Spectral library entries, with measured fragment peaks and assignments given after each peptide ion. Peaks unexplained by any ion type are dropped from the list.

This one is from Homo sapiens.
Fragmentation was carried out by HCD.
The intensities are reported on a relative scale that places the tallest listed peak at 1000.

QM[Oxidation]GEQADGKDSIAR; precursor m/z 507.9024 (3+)
101.071[140] <a_1>
102.055[115] <Imm-E>
159.076[106] <int GE-CO>
175.118[127] <y_1>
186.124[192] <int GK>
187.071[187] <int GE>
246.156[120] <y_2>
259.074[255] <b_2-NH3>
315.129[181] <int GEQ>
316.097[125] <b_3-NH3>
334.104[58] <int M[Oxidation]GE>
345.202[100] <y_6++>
373.711[448] <y_7++>
431.223[117] <y_8++>
446.271[382] <y_4>
466.743[228] <y_9++>
501.898[464] <parent-H2O+++>
521.771[134] <y_10-H2O++>
522.260[507] <y_10-NH3++>
530.773[249] <y_10++>
561.298[1000] <y_5>
572.215[102] <b_5-H2O>
586.288[162] <y_11-H2O++>
595.287[109] <y_11++>
614.793[96] <y_12-H2O++>
615.295[156] <y_12-NH3++>
623.803[919] <y_12++>
697.324[57] <y_13++>
746.416[295] <y_7>
758.275[110] <b_7-H2O>
861.442[394] <y_8>
932.475[254] <y_9>
Match confidence: 99%

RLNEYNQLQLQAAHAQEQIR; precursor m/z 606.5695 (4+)
101.071[30] <Imm-Q>
136.076[182] <Imm-Y>
242.149[85] <int QL>
243.110[56] <int NQ>
338.674[24] <b_5++>
384.233[47] <b_3>
395.695[137] <b_6++>
441.237[50] <y_7++>
451.214[41] <b_7-NH3++>
459.725[229] <b_7++>
464.914[36] <y_12+++>
476.748[38] <y_8++>
507.752[44] <b_8-NH3++>
512.272[93] <y_9++>
513.278[342] <b_4>
516.267[53] <b_8++>
567.294[63] <y_10-H2O++>
567.789[107] <y_10-NH3++>
576.300[209] <y_10++>
602.311[83] <parent-NH3++++>
602.561[64] <parent-NH3++++ iso1>
632.841[680] <y_11++>
658.323[22] <b_5-H2O>
673.369[29] <y_5>
676.342[231] <b_5>
687.866[192] <y_12-H2O++>
688.358[519] <y_12-NH3++>
696.870[1000] <y_12++>
744.396[88] <y_6>
753.411[439] <y_13++>
790.384[220] <b_6>
808.920[58] <y_14-NH3++>
817.440[39] <y_14++>
874.457[33] <y_15++>
881.461[90] <y_7>
901.418[52] <b_7-NH3>
918.440[446] <b_7>
952.498[60] <y_8>
1023.530[48] <y_9>
1031.528[69] <b_8>
1151.586[41] <y_10>
1159.594[32] <b_9>
Match confidence: 99%

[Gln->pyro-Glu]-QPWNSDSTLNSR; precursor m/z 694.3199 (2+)
159.092[710] <Imm-W>
175.120[238] <y_1>
181.098[96] <a_2>
202.082[72] <int NS>
209.093[96] <b_2>
262.152[307] <y_2>
273.134[88] <int WN-CO>
301.131[271] <int WN>
359.167[87] <y_3-NH3>
376.195[583] <y_3>
388.161[87] <int WNS>
395.173[307] <b_3>
472.255[53] <y_4-NH3>
489.281[356] <y_4>
590.326[231] <y_5>
659.346[61] <y_6-H2O>
677.360[1000] <y_6>
792.385[422] <y_7>
861.414[93] <y_8-H2O>
879.420[507] <y_8>
976.442[211] <y_9-NH3>
993.472[235] <y_9>
Match confidence: 99%

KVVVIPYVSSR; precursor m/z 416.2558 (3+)
112.087[45] <Imm-R-NH3>
136.076[413] <Imm-Y>
158.092[54] <y_1-NH3>
175.119[424] <y_1>
199.144[56] <int VV>
233.128[273] <int PY-CO>
245.126[46] <y_2-NH3>
261.124[262] <int PY>
262.151[60] <y_2>
309.230[48] <b_3-H2O>
312.227[38] <int VVI>
327.238[55] <b_3>
332.155[76] <y_3-NH3>
349.182[753] <y_3>
354.687[464] <y_6++>
398.312[168] <a_4>
426.307[562] <b_4>
448.250[1000] <y_4>
511.395[222] <a_5>
539.392[817] <b_5>
611.312[768] <y_5>
636.441[51] <b_6>
708.366[651] <y_6>
799.501[148] <b_7>
Match confidence: 99%

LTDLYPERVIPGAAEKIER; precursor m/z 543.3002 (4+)
136.075[280] <Imm-Y>
155.080[20] <int PG>
175.118[39] <y_1>
187.143[288] <a_2>
189.086[57] <int TD-CO>
197.128[28] <b_2-H2O>
201.123[172] <int DL-CO>
215.138[144] <b_2>
217.081[117] <int TD>
226.117[21] <int PGA>
229.118[96] <int DL>
273.174[30] <y_4++>
312.155[50] <b_3-H2O>
328.691[21] <y_5-H2O++>
330.164[212] <b_3>
373.212[39] <y_6++>
408.728[31] <y_7++>
417.244[59] <y_3>
485.768[395] <y_9++>
493.228[20] <int TDLY>
522.297[223] <y_14+++>
545.336[73] <y_4>
576.651[257] <y_15+++>
595.355[81] <int PERVI>
614.345[99] <y_16+++>
652.686[146] <y_17+++>
653.021[210] <y_17+++ iso1>
674.381[68] <y_5>
686.368[117] <y_18+++>
745.423[65] <y_6>
782.941[1000] <y_14++>
816.449[31] <y_7>
864.472[383] <y_15++>
873.473[102] <y_8>
921.011[121] <y_16++>
970.527[424] <y_9>
978.527[40] <y_17++>
1087.579[83] <b_9>
Match confidence: 99%